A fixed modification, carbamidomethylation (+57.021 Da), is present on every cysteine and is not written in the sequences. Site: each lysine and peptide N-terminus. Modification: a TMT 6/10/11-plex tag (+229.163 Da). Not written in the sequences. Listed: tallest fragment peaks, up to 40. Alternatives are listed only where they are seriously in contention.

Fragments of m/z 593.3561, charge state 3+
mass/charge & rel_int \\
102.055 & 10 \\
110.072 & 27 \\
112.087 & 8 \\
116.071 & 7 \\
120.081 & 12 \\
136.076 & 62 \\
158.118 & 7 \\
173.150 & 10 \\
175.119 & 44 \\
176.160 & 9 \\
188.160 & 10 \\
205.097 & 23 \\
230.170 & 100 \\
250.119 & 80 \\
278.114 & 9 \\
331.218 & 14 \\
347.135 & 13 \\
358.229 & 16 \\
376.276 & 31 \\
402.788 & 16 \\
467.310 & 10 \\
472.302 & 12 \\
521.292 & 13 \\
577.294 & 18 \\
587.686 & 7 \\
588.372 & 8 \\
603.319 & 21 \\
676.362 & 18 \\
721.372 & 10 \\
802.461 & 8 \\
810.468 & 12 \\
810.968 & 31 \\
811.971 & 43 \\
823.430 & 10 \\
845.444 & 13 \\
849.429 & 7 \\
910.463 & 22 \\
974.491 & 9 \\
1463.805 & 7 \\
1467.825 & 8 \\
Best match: not identified
Observed mass: 1777.046 Da

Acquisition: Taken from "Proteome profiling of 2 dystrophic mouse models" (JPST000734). Organism(s): Mus musculus. Sample conditions: strain: C57BL/6 background; material: tibialis anterior muscle; health: mixed: healthy and Duchenne muscular dystrophy models; multiplexed genotypes: wild type, mdx, mdx52 (3 mice each); fraction: IEF fraction 71. The proteins were cleaved with trypsin. Instrument = Q Exactive; fragmentation = HCD.